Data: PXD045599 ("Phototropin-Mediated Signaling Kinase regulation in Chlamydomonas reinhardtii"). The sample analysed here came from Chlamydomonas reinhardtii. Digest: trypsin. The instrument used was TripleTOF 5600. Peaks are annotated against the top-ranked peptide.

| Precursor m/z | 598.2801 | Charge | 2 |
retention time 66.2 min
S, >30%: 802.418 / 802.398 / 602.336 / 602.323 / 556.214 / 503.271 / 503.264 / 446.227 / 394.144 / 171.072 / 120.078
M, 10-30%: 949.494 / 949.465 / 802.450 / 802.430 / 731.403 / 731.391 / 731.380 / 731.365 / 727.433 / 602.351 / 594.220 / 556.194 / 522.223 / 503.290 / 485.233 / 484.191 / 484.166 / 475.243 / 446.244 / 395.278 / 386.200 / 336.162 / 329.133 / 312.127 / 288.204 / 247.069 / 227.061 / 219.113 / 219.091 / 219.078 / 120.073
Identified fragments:
446.24,y4
503.26,y5
602.32,y6
731.37,y7
802.40,y8
949.47,y9
475.24,y9^2
394.14,b3
594.22,b5
219.08,a2
120.08,immonium F
Sequence: DMFAEVGGVDR
Probability correct: 99%
Other possibilities: -
Mods: none
Chemical formula: C50H78N14O18S
Theoretical neutral mass: 1194.5339 Da
Precursor error: +9.8 ppm
Bonds covered: 6 of 10
Protein's organism: Chlamydomonas reinhardtii
Neutral mass: 1194.546 Da
Order taken from the database: D1-M2, G8-R11